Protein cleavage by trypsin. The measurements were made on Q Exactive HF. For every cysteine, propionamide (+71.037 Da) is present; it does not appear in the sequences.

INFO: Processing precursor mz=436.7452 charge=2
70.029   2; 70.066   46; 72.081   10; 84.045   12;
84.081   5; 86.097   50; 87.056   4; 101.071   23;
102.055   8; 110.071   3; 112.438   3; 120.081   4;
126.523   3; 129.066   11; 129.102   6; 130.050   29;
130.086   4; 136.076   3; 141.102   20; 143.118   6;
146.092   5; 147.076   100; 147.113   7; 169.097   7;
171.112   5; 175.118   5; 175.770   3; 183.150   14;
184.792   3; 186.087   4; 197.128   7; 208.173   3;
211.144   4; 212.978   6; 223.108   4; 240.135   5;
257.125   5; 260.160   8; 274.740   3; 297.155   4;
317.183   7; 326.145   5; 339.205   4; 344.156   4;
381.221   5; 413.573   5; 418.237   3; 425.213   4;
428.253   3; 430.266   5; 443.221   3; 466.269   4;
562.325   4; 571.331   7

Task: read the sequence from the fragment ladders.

Precursor m/z = 436.7452, charge = 2+, neutral mass = 871.476 Da.

Series: y; read from: C-terminus; start: water plus a proton (19.018):
y1 147.076: +128.058 = Q
y2 260.160: +113.084 = L/I
y3 317.183: +57.023 = G
y4 430.266: +113.083 = L/I
Mass difference, last y ion to MH+: 442.22 = unidentified residues

b fragments, read from the N-terminus, starting with one proton (1.007):
b(n) 129.066: +128.059 = a gap (could be Q, or A + G, in either order)
b(n) 257.125: +128.059 = Q
b(n) 344.156: +87.031 = S
b(n) 443.221: +99.065 = V

Partial sequence: (128.059 Da)QSVLGLQ. Read L as L or I.

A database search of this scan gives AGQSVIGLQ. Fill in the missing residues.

Gap 128.059 -> AG (128.059)
Calculated mass 871.476 Da; observed 871.476 Da.

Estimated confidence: 0.99
Ion assignments:
147.076 y(1)
260.160 y(2)
317.183 y(3)
430.266 y(4)
129.066 b(2)
257.125 b(3)
344.156 b(4)
443.221 b(5)
130.050 y(1)-NH3
326.145 b(4)-H2O
425.213 b(5)-H2O
101.071 a(2)
143.118 int. IG-CO
171.112 int. IG
186.087 int. GQ
428.253 int. QSVI
72.081 Imm-V
84.045 Imm-Q-NH3
86.097 Imm-L/I